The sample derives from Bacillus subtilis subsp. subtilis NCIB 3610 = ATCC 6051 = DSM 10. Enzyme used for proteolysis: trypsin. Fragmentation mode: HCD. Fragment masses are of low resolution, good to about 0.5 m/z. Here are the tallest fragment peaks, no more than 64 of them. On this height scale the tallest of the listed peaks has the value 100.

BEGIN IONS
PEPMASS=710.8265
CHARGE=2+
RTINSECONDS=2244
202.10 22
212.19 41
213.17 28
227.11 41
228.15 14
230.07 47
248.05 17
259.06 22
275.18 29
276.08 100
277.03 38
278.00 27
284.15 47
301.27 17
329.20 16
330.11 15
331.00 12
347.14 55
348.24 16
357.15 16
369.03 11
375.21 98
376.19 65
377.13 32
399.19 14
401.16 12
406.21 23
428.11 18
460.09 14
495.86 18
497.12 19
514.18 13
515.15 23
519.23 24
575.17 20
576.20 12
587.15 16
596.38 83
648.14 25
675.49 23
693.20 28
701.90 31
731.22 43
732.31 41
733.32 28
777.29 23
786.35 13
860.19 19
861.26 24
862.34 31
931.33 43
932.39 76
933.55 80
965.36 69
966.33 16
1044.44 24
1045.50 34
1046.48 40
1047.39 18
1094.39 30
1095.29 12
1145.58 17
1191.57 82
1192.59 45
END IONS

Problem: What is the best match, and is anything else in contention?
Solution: QTPEGMEELMGAK
Assignment confidence: firm

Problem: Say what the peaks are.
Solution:
  202.10 a2
  212.19 b2-H2O
  230.07 b2
  275.18 y3
  406.21 y4
  428.11 a4
  519.23 y5
  596.38 y11^2
  648.14 y6
  701.90 parent-H2O^2
  777.29 y7
  965.36 y9
  966.33 y9 iso1
  1094.39 y10
  1095.29 y10 iso1
  1191.57 y11
  1192.59 y11 iso1

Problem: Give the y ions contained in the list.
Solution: y3, y4, y5, y6, y7, y9, y10 and y11.

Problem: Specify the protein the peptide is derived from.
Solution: Uncharacterized protein YrhF (yrhF, O05398), residues 76 to 88.